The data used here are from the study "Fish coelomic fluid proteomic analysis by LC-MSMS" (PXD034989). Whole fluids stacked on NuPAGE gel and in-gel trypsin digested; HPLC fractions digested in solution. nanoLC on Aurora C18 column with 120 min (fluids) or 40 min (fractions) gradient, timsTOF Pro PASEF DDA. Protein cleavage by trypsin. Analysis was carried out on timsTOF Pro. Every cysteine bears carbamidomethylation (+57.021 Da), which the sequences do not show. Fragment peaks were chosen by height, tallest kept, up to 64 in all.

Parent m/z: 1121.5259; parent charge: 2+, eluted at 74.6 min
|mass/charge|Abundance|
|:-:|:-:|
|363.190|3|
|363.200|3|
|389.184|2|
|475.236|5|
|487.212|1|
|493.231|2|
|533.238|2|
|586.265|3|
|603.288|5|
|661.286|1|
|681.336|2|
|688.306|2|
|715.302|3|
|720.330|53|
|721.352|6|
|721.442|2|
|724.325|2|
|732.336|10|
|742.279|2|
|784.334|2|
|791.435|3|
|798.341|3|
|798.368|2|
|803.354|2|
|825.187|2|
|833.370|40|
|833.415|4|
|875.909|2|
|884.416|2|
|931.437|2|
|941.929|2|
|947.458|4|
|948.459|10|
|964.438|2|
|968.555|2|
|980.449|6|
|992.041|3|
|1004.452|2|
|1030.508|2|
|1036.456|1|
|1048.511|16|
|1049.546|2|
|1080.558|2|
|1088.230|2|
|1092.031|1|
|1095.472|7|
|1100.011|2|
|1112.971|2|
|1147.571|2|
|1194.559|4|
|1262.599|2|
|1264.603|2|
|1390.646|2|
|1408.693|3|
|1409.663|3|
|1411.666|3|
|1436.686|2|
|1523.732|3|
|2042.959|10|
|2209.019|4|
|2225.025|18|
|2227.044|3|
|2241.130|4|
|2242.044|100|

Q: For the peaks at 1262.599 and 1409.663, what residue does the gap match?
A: The gap equals 147.064 and corresponds to phenylalanine (F), which has a residue mass of 147.068.

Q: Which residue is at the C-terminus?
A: Residue: arginine (R).

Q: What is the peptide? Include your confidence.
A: AQFQQETFDVTLNPMETSR
Probability: 0.99

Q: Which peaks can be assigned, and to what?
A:
y3	363.200
b4	475.236
internal QQET	487.212
internal FQQE	533.238
b5-NH3	586.265
b5	603.288
b6-NH3	715.302
y6	720.330
b6	732.336
b7	833.370
y15-NH3 2+	875.909
y15 2+	884.416
y8	947.458
y16 2+	948.459
b8	980.449
y9-H2O	1030.508
y9	1048.511
b9	1095.472
y10	1147.571
b10	1194.559
y11	1262.599
b12-H2O	1390.646
b12	1408.693
y12	1409.663
y17	2042.959
p	2242.044

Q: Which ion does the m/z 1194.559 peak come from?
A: The ion observed at m/z 1194.559 is b10. It represents the first 10 residues (AQFQQETFDV), charge 1+.

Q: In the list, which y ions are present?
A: y3, y6, y8, y9, y10, y11, y12, y15, y16 and y17.